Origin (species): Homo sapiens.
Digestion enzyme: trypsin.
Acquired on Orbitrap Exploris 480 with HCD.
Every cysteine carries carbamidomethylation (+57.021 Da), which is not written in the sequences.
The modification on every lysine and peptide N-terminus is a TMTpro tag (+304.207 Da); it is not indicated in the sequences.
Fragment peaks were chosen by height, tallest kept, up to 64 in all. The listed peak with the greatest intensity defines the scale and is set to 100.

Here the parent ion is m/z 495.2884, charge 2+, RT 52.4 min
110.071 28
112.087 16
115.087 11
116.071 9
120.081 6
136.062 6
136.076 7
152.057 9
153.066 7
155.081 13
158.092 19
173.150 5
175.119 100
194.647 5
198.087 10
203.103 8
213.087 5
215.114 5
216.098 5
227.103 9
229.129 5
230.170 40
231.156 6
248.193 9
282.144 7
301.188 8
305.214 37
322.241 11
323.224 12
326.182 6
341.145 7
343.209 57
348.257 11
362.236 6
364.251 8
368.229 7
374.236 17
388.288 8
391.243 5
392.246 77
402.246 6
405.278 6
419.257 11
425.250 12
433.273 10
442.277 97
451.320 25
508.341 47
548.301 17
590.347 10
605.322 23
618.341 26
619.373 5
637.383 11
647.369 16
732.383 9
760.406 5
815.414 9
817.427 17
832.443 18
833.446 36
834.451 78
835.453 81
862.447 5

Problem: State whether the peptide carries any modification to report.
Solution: No, nothing to report.

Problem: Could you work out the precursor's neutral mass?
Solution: Take the m/z, subtract 1.00728, multiply what remains by 2, and you get 988.562 Da.

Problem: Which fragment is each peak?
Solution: 175.119 [y1 +R], 442.277 [y4 +GPL], 362.236 [b1 +G], 433.273 [b2 +A], 548.301 [b3 +D], 605.322 [b4 +G], 158.092 [y1-NH3], 368.229 [y3-NH3], 425.250 [y4-NH3], 405.278 [a2], 341.145 [internal ADGP], 112.087 [R-NH3 immonium], 305.214 [cleaved tag]

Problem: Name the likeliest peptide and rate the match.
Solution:
1) GADGPLR (90%)